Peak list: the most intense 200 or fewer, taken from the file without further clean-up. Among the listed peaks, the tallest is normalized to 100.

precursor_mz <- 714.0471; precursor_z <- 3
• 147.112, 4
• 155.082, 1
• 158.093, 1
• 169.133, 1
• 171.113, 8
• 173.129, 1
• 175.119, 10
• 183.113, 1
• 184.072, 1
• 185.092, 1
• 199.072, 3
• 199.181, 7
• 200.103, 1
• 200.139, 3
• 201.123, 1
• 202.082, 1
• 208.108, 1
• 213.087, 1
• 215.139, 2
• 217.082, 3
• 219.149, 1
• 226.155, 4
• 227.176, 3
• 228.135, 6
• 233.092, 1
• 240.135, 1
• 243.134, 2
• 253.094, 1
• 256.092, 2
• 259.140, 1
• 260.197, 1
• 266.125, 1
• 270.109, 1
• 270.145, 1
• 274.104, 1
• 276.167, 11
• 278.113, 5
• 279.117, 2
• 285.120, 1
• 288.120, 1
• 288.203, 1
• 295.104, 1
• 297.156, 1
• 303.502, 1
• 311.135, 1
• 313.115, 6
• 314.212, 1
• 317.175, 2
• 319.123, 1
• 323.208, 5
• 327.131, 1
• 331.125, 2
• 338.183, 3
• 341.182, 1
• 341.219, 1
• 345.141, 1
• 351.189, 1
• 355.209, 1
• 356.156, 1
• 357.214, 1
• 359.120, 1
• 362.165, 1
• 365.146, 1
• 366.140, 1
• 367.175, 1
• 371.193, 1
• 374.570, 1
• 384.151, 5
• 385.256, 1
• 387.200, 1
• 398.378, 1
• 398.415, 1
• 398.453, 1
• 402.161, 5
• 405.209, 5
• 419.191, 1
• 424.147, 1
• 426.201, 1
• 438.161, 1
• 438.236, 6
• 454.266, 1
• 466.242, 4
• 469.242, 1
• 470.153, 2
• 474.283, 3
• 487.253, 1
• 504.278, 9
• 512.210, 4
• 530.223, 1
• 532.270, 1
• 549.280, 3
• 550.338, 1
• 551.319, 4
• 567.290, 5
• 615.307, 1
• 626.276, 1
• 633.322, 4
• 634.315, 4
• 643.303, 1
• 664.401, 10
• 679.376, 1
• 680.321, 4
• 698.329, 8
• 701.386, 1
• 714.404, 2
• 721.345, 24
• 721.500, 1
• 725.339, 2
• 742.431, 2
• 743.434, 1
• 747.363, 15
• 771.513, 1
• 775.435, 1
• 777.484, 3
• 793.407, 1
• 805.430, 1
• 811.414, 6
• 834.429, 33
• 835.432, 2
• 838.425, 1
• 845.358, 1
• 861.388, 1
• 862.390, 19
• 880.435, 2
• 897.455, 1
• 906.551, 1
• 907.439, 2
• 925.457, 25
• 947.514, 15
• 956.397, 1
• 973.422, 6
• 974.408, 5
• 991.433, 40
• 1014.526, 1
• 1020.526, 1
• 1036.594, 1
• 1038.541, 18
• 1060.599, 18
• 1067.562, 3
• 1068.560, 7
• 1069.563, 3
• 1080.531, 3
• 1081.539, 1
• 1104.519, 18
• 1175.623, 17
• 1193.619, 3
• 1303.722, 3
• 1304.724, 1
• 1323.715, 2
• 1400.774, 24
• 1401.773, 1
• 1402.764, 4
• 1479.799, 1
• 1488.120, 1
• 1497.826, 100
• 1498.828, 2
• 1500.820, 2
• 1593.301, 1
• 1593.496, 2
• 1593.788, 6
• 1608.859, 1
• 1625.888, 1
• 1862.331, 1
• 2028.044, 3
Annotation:
175.119 y1 +R
288.203 y2 +I
474.283 y3 +W
634.315 y4 +C[Carbamidomethyl]
721.345 y5 +S
834.429 y6 +L
947.514 y7 +I
1060.599 y8 +L
1175.623 y9 +D
1303.722 y10 +K
1400.774 y11 +P
1497.826 y12 +P
1625.888 y13 +Q
171.113 b2 +IG
228.135 b3 +G
643.303 b7
1080.531 b11
1193.619 b12 +L
158.093 y1-NH3
1608.859 y13-NH3
297.156 b4-H2O
426.201 b5-H2O
626.276 b7-NH3
1402.764 b14-NH3
701.386 b14-H2O²⁺
200.139 a3
615.307 a7
184.072 int. GGS-H2O
199.072 int. SE-H2O
199.181 int. LI-CO
200.103 int. AQ
202.082 int. GGS
217.082 int. SE
226.155 int. PK
227.176 int. LI
256.092 int. GSE-H2O
270.109 int. SEA-H2O
274.104 int. GSE
288.120 int. SEA
323.208 int. PPK
331.125 int. GGSE
341.182 int. PKD
345.141 int. GSEA
357.214 int. KDL
438.236 int. PPKD
454.266 int. PKDL
551.319 int. PPKDL
664.401 int. PPKDLI
835.432 y6 isotope
1081.539 b11 isotope
1304.724 y10 isotope
1401.773 y11 isotope
1498.828 y12 isotope
Likeliest peptide: IGGSEAQPPKDLILSC[Carbamidomethyl]WIR (confidence 99%)
Mods: carbamidomethylation on C16; Bonds covered: 15 of 18
Probably co-isolated: SLHQTMLNLLEDNEVETR/3 at m/z 714.68, with b2 201.123, y2 276.167, b3 338.183, y3 405.209, b4 466.242, y4 504.278, b5 567.290, y5 633.322, b6 698.329, y6 747.363, b7 811.414, y7 862.390, b8 925.457, y8 991.433, b9 1038.541, y9 1104.519

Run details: The sample was taken from Schistosoma mansoni. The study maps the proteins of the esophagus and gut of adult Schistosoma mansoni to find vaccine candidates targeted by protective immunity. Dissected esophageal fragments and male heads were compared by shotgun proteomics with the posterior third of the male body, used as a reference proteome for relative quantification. The sample: material: esophageal fragment; time: adult, 45 days after mouse infection. Enzyme used for proteolysis: trypsin.